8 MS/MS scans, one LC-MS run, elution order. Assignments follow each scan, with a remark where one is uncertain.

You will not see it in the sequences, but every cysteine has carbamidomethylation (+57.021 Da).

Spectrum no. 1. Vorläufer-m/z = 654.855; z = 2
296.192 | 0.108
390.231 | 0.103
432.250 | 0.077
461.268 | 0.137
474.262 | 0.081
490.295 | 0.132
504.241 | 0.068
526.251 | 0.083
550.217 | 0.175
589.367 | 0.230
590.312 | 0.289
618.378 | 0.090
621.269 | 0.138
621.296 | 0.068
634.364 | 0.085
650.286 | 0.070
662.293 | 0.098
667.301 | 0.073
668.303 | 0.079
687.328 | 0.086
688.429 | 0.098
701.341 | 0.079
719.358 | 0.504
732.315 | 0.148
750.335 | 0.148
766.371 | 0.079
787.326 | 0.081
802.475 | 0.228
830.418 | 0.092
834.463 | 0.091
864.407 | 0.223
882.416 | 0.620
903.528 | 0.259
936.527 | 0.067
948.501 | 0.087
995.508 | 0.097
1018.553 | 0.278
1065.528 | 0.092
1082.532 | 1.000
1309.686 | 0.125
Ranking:
  LISLYEEAGVSK 99%
Modifications: none; Calculated monoisotopic mass: 1307.6973 Da; Residues whose order the peaks leave open: G9-K12
Marked peaks:
296.192 | 0.108 b3-H2O
390.231 | 0.103 y4
432.250 | 0.077 n/a
461.268 | 0.137 y5
474.262 | 0.081 n/a
490.295 | 0.132 n/a
504.241 | 0.068 n/a
526.251 | 0.083 n/a
550.217 | 0.175 n/a
589.367 | 0.230 n/a
590.312 | 0.289 y6
618.378 | 0.090 n/a
621.269 | 0.138 n/a
621.296 | 0.068 n/a
634.364 | 0.085 n/a
650.286 | 0.070 n/a
662.293 | 0.098 n/a
667.301 | 0.073 n/a
668.303 | 0.079 n/a
687.328 | 0.086 n/a
688.429 | 0.098 n/a
701.341 | 0.079 y7-H2O
719.358 | 0.504 y7
732.315 | 0.148 n/a
750.335 | 0.148 n/a
766.371 | 0.079 n/a
787.326 | 0.081 n/a
802.475 | 0.228 n/a
830.418 | 0.092 b7-H2O
834.463 | 0.091 n/a
864.407 | 0.223 y8-H2O
882.416 | 0.620 y8
903.528 | 0.259 n/a
936.527 | 0.067 n/a
948.501 | 0.087 n/a
995.508 | 0.097 y9
1018.553 | 0.278 n/a
1065.528 | 0.092 y10-NH3
1082.532 | 1.000 y10
1309.686 | 0.125 n/a

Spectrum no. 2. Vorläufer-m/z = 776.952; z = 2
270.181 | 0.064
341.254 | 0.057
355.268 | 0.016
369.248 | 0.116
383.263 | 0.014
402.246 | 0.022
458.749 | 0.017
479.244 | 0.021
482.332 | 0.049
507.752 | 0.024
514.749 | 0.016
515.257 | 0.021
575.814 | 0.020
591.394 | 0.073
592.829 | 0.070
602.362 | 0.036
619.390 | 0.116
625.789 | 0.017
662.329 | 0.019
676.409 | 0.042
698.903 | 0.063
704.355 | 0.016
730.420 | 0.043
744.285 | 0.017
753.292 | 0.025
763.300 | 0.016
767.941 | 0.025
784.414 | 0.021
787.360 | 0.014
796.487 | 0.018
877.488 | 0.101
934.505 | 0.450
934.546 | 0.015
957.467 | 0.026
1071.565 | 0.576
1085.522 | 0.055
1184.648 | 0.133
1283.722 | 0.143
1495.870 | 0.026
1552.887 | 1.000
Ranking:
  GVIVLHGFQTVQVR 99%
Modifications: none; Calculated monoisotopic mass: 1551.8885 Da; Residues whose order the peaks leave open: T10-V11, Q12-R14
Marked peaks:
270.181 | 0.064 b3
341.254 | 0.057 a4
355.268 | 0.016 n/a
369.248 | 0.116 b4
383.263 | 0.014 n/a
402.246 | 0.022 y3
458.749 | 0.017 y8-H2O^2
479.244 | 0.021 n/a
482.332 | 0.049 b5
507.752 | 0.024 n/a
514.749 | 0.016 n/a
515.257 | 0.021 n/a
575.814 | 0.020 n/a
591.394 | 0.073 a6
592.829 | 0.070 y10^2
602.362 | 0.036 y5
619.390 | 0.116 b6
625.789 | 0.017 n/a
662.329 | 0.019 n/a
676.409 | 0.042 b7
698.903 | 0.063 y12^2
704.355 | 0.016 n/a
730.420 | 0.043 y6
744.285 | 0.017 n/a
753.292 | 0.025 n/a
763.300 | 0.016 n/a
767.941 | 0.025 prec-H2O^2
784.414 | 0.021 n/a
787.360 | 0.014 n/a
796.487 | 0.018 n/a
877.488 | 0.101 y7
934.505 | 0.450 y8
934.546 | 0.015 n/a
957.467 | 0.026 n/a
1071.565 | 0.576 y9
1085.522 | 0.055 n/a
1184.648 | 0.133 y10
1283.722 | 0.143 y11
1495.870 | 0.026 y13
1552.887 | 1.000 prec

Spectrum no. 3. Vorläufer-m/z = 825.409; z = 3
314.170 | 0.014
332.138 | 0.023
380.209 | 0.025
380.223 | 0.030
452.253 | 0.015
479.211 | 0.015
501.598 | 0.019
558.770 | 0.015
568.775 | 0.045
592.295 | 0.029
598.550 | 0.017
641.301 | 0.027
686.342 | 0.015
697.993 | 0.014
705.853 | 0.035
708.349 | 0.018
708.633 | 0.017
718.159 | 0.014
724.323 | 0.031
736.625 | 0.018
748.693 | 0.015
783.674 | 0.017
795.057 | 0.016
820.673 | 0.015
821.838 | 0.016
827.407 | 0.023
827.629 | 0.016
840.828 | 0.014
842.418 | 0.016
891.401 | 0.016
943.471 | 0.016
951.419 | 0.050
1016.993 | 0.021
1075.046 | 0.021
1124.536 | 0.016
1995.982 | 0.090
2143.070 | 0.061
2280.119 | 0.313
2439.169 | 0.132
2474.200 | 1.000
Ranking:
  GHHFLSITGDKFHSDTIESAFK 90%
Modifications: none; Calculated monoisotopic mass: 2473.2026 Da; Residues whose order the peaks leave open: G1-H2, S6-K11, F12-E18, S19-K22
Marked peaks:
314.170 | 0.014 n/a
332.138 | 0.023 b3
380.209 | 0.025 n/a
380.223 | 0.030 n/a
452.253 | 0.015 y4
479.211 | 0.015 b4
501.598 | 0.019 n/a
558.770 | 0.015 y10-H2O^2
568.775 | 0.045 n/a
592.295 | 0.029 b5
598.550 | 0.017 n/a
641.301 | 0.027 y11^2
686.342 | 0.015 n/a
697.993 | 0.014 n/a
705.853 | 0.035 n/a
708.349 | 0.018 n/a
708.633 | 0.017 n/a
718.159 | 0.014 n/a
724.323 | 0.031 n/a
736.625 | 0.018 n/a
748.693 | 0.015 n/a
783.674 | 0.017 n/a
795.057 | 0.016 n/a
820.673 | 0.015 n/a
821.838 | 0.016 n/a
827.407 | 0.023 n/a
827.629 | 0.016 n/a
840.828 | 0.014 n/a
842.418 | 0.016 n/a
891.401 | 0.016 n/a
943.471 | 0.016 n/a
951.419 | 0.050 n/a
1016.993 | 0.021 n/a
1075.046 | 0.021 n/a
1124.536 | 0.016 n/a
1995.982 | 0.090 y18
2143.070 | 0.061 y19
2280.119 | 0.313 y20
2439.169 | 0.132 n/a
2474.200 | 1.000 prec

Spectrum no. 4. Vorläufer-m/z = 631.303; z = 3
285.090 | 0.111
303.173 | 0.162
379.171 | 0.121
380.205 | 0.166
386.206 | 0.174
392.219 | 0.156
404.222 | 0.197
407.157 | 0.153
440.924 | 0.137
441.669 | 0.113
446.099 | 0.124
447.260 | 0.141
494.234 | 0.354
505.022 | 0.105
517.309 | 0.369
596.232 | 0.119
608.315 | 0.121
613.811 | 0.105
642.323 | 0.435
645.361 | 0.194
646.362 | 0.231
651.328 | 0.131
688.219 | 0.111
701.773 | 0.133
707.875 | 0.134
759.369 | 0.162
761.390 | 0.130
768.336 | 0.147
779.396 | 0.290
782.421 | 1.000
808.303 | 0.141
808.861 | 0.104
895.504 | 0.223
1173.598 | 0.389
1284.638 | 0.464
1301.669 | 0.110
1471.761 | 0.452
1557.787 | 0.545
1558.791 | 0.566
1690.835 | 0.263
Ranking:
  SDMSGIQDYLHQITGAR 99%
Modifications: none; Calculated monoisotopic mass: 1890.8894 Da; Residues whose order the peaks leave open: S1-M3, D8-Y9, G15-R17
Marked peaks:
285.090 | 0.111 n/a
303.173 | 0.162 y3
379.171 | 0.121 n/a
380.205 | 0.166 n/a
386.206 | 0.174 y4-H2O
392.219 | 0.156 n/a
404.222 | 0.197 y4
407.157 | 0.153 internal QDY
440.924 | 0.137 n/a
441.669 | 0.113 n/a
446.099 | 0.124 n/a
447.260 | 0.141 n/a
494.234 | 0.354 n/a
505.022 | 0.105 n/a
517.309 | 0.369 y5
596.232 | 0.119 n/a
608.315 | 0.121 n/a
613.811 | 0.105 n/a
642.323 | 0.435 y11-H2O^2
645.361 | 0.194 y6
646.362 | 0.231 n/a
651.328 | 0.131 y11^2
688.219 | 0.111 n/a
701.773 | 0.133 n/a
707.875 | 0.134 y12^2
759.369 | 0.162 n/a
761.390 | 0.130 n/a
768.336 | 0.147 n/a
779.396 | 0.290 n/a
782.421 | 1.000 y7
808.303 | 0.141 n/a
808.861 | 0.104 n/a
895.504 | 0.223 y8
1173.598 | 0.389 y10
1284.638 | 0.464 y11-NH3
1301.669 | 0.110 y11
1471.761 | 0.452 y13
1557.787 | 0.545 n/a
1558.791 | 0.566 y14
1690.835 | 0.263 n/a

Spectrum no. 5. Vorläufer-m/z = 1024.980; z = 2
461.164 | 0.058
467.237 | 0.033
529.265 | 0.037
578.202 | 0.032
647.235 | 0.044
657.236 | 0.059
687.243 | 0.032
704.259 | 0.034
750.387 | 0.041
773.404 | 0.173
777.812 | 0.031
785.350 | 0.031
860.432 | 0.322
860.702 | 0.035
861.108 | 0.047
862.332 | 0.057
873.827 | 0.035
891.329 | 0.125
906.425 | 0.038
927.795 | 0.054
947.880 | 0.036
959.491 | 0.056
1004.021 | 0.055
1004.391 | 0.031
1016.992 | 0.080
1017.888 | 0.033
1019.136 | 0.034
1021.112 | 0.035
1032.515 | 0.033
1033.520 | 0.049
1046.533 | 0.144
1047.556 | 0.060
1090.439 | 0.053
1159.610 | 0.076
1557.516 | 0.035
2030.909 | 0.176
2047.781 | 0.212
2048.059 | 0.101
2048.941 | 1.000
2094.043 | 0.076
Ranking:
  MDVDDAGWLSVSPETGEIK 90%
Modifications: none; Calculated monoisotopic mass: 2047.9408 Da; Residues whose order the peaks leave open: M1-D4, D5-A6, P13-K19
Marked peaks:
461.164 | 0.058 b4
467.237 | 0.033 n/a
529.265 | 0.037 n/a
578.202 | 0.032 n/a
647.235 | 0.044 b6
657.236 | 0.059 n/a
687.243 | 0.032 n/a
704.259 | 0.034 b7
750.387 | 0.041 n/a
773.404 | 0.173 y7
777.812 | 0.031 n/a
785.350 | 0.031 n/a
860.432 | 0.322 y8
860.702 | 0.035 n/a
861.108 | 0.047 n/a
862.332 | 0.057 n/a
873.827 | 0.035 n/a
891.329 | 0.125 n/a
906.425 | 0.038 n/a
927.795 | 0.054 n/a
947.880 | 0.036 n/a
959.491 | 0.056 y9
1004.021 | 0.055 n/a
1004.391 | 0.031 n/a
1016.992 | 0.080 n/a
1017.888 | 0.033 n/a
1019.136 | 0.034 n/a
1021.112 | 0.035 n/a
1032.515 | 0.033 n/a
1033.520 | 0.049 n/a
1046.533 | 0.144 y10
1047.556 | 0.060 n/a
1090.439 | 0.053 b10
1159.610 | 0.076 y11
1557.516 | 0.035 n/a
2030.909 | 0.176 n/a
2047.781 | 0.212 n/a
2048.059 | 0.101 n/a
2048.941 | 1.000 prec
2094.043 | 0.076 n/a

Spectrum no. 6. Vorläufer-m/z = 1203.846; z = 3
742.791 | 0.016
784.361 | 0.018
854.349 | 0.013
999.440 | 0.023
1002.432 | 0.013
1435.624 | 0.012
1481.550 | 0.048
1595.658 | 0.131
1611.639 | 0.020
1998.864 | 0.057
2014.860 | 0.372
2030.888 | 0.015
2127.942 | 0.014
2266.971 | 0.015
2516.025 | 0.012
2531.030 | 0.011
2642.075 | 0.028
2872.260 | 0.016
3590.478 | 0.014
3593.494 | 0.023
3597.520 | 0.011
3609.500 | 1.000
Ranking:
  SGHGQVAFMCYDEIPPSEMQSYQLLCM[+15.9949]DGSR 55%
  other 45%
Marked peaks:
742.791 | 0.016 n/a
784.361 | 0.018 n/a
854.349 | 0.013 y7
999.440 | 0.023 n/a
1002.432 | 0.013 n/a
1435.624 | 0.012 n/a
1481.550 | 0.048 n/a
1595.658 | 0.131 b14
1611.639 | 0.020 n/a
1998.864 | 0.057 n/a
2014.860 | 0.372 y17
2030.888 | 0.015 n/a
2127.942 | 0.014 y18
2266.971 | 0.015 n/a
2516.025 | 0.012 n/a
2531.030 | 0.011 n/a
2642.075 | 0.028 n/a
2872.260 | 0.016 n/a
3590.478 | 0.014 n/a
3593.494 | 0.023 n/a
3597.520 | 0.011 n/a
3609.500 | 1.000 prec

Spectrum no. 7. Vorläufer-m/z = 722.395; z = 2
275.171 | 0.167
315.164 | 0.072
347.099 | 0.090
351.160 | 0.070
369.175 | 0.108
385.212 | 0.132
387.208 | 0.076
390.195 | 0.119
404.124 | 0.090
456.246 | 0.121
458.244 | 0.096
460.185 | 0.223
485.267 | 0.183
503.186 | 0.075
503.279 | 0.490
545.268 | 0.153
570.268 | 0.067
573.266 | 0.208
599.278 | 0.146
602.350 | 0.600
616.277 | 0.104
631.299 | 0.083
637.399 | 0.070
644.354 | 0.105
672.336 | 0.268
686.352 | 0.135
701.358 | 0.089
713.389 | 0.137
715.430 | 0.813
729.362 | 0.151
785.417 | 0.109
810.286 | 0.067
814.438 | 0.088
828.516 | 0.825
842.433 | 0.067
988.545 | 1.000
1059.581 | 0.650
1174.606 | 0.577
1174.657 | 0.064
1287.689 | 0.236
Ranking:
  GVLDACLLVLDAGK 99%
Modifications: only the fixed ones; Calculated monoisotopic mass: 1442.7803 Da; Residues whose order the peaks leave open: G1-V2, A12-K14
Marked peaks:
275.171 | 0.167 y3
315.164 | 0.072 n/a
347.099 | 0.090 internal DAC
351.160 | 0.070 n/a
369.175 | 0.108 n/a
385.212 | 0.132 b4
387.208 | 0.076 n/a
390.195 | 0.119 y4
404.124 | 0.090 n/a
456.246 | 0.121 b5
458.244 | 0.096 internal ACLL
460.185 | 0.223 internal LDAC
485.267 | 0.183 y5-H2O
503.186 | 0.075 n/a
503.279 | 0.490 y5
545.268 | 0.153 n/a
570.268 | 0.067 n/a
573.266 | 0.208 n/a
599.278 | 0.146 n/a
602.350 | 0.600 y6
616.277 | 0.104 b6
631.299 | 0.083 n/a
637.399 | 0.070 n/a
644.354 | 0.105 y12^2
672.336 | 0.268 n/a
686.352 | 0.135 n/a
701.358 | 0.089 a7
713.389 | 0.137 prec-H2O^2
715.430 | 0.813 y7
729.362 | 0.151 b7
785.417 | 0.109 n/a
810.286 | 0.067 n/a
814.438 | 0.088 n/a
828.516 | 0.825 y8
842.433 | 0.067 b8
988.545 | 1.000 y9
1059.581 | 0.650 y10
1174.606 | 0.577 y11
1174.657 | 0.064 n/a
1287.689 | 0.236 y12

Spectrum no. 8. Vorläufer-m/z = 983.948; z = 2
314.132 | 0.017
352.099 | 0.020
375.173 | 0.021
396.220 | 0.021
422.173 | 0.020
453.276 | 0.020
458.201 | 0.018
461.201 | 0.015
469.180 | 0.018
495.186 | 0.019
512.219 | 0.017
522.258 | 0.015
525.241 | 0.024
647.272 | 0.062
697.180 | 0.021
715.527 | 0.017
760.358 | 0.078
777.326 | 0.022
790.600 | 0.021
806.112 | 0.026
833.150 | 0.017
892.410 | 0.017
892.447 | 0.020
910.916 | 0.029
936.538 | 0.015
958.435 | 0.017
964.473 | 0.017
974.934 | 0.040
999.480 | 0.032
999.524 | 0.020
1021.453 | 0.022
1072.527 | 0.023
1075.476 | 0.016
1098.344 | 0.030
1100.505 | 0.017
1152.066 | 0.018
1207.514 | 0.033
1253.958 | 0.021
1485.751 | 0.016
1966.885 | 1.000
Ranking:
  FPESWLWEEIDLCDK 90%
Modifications: only the fixed ones; Calculated monoisotopic mass: 1965.8819 Da; Residues whose order the peaks leave open: F1-S4, E9-L12, C13-K15
Marked peaks:
314.132 | 0.017 n/a
352.099 | 0.020 n/a
375.173 | 0.021 n/a
396.220 | 0.021 n/a
422.173 | 0.020 y3
453.276 | 0.020 n/a
458.201 | 0.018 n/a
461.201 | 0.015 b4
469.180 | 0.018 n/a
495.186 | 0.019 n/a
512.219 | 0.017 n/a
522.258 | 0.015 n/a
525.241 | 0.024 n/a
647.272 | 0.062 b5
697.180 | 0.021 n/a
715.527 | 0.017 n/a
760.358 | 0.078 b6
777.326 | 0.022 n/a
790.600 | 0.021 n/a
806.112 | 0.026 n/a
833.150 | 0.017 n/a
892.410 | 0.017 y7
892.447 | 0.020 n/a
910.916 | 0.029 n/a
936.538 | 0.015 n/a
958.435 | 0.017 n/a
964.473 | 0.017 n/a
974.934 | 0.040 prec-H2O^2
999.480 | 0.032 n/a
999.524 | 0.020 n/a
1021.453 | 0.022 y8
1072.527 | 0.023 n/a
1075.476 | 0.016 b8
1098.344 | 0.030 n/a
1100.505 | 0.017 n/a
1152.066 | 0.018 n/a
1207.514 | 0.033 y9
1253.958 | 0.021 n/a
1485.751 | 0.016 n/a
1966.885 | 1.000 prec

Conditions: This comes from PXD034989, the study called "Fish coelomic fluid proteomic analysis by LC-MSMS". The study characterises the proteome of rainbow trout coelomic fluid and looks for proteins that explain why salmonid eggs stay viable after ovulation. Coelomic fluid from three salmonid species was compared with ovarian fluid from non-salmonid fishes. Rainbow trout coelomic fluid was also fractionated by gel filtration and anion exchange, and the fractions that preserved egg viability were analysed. The protein sample was treated with trypsin for digestion. Mass spectrometer used: timsTOF Pro.